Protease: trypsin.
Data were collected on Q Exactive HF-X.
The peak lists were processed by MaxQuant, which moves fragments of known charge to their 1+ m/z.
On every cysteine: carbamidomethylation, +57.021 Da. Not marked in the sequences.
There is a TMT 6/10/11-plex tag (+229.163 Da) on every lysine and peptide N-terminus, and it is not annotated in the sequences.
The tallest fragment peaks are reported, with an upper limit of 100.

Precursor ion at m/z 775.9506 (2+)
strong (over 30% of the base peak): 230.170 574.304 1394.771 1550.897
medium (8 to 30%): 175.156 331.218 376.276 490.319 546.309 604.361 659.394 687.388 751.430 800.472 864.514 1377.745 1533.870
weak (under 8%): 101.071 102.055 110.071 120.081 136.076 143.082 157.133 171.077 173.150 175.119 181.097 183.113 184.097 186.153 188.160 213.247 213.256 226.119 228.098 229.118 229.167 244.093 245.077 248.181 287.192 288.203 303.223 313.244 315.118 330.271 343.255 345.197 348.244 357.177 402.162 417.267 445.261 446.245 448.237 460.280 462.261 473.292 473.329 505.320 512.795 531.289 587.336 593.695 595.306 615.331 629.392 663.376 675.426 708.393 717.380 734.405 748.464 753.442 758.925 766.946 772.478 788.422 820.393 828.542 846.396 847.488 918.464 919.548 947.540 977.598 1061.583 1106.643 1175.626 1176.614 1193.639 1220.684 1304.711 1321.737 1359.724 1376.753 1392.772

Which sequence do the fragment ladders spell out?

With m/z 775.9506 and charge 2+, the precursor has a neutral mass of 1549.887 Da.

We read the y series from the C-terminus, starting from water plus a proton (19.018):
y1 376.276: +357.258 = K(+229.16)
y2 490.319: +114.043 = N
y3 604.361: +114.042 = N
y4 751.430: +147.069 = F
y5 864.514: +113.084 = L/I
y6 977.598: +113.084 = L/I
y7 1106.643: +129.045 = E
y8 1220.684: +114.041 = N
Last y ion to whole peptide (MH+): 330.21 = T with the terminal +229.16

b ladder, starting at 1.007 for a proton, read from the N-terminus:
b1 331.218: +330.211 = T with the terminal +229.16
b2 445.261: +114.043 = N
b3 574.304: +129.043 = E
b4 687.388: +113.084 = L/I
b5 800.472: +113.084 = L/I
b6 947.540: +147.068 = F
b7 1061.583: +114.043 = N
b8 1175.626: +114.043 = N
Final b -> MH+ less water: 357.26 = K(+229.16)

Calculated mass 1549.887 Da; matched peptide TNEIIFNNK. Caveat: nothing in these steps tells L from I.

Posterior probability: 99%
Fragment assignments: 1550.897 [parent] | 230.170 [cleaved tag] | 574.304 [b3] | 687.388 [b4] | 751.430 [y4] | 800.472 [b5] | 376.276 [y1] | 864.514 [y5] | 546.309 [a3] | 604.361 [y3] | 331.218 [b1] | 490.319 [y2] | 659.394 [a4] | 947.540 [b6] | 977.598 [y6] | 445.261 [b2] | 1061.583 [b7] | 766.946 [parent-H2O++] | 1220.684 [y8] | 303.223 [a1] | 772.478 [a5] | 587.336 [y3-NH3] | 120.081 [imm. F] | 357.177 [int(NEI)] | 1175.626 [b8] | 473.292 [y2-NH3] | 919.548 [a6] | 102.055 [imm. E] | 417.267 [a2] | 734.405 [y4-NH3] | 1106.643 [y7] | 847.488 [y5-NH3]